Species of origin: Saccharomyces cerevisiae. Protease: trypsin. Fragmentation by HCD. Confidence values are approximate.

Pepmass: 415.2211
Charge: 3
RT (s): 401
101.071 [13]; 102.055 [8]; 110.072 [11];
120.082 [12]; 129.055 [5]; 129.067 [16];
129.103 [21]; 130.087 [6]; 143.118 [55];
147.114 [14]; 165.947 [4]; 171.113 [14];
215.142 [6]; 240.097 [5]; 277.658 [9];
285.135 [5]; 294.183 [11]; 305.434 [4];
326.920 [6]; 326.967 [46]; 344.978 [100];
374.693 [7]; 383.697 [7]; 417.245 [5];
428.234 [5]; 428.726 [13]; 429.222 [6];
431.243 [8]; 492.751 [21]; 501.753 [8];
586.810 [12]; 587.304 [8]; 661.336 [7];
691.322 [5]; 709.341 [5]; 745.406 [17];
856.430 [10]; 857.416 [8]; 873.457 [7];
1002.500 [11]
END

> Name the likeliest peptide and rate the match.
  AGIEQGKEHFK, probability 0.99

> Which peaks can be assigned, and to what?
147.11 y1 | 294.18 y2 | 431.24 y3 | 745.41 y6 | 873.46 y7 | 1002.50 y8 | 501.75 y8 2+ | 586.81 y10 2+ | 129.07 b2 | 129.10 y1-H2O | 130.09 y1-NH3 | 856.43 y7-NH3 | 428.23 y7-H2O 2+ | 428.73 y7-NH3 2+ | 492.75 y8-H2O 2+ | 101.07 a2 | 102.06 immonium E | 110.07 immonium H | 120.08 immonium F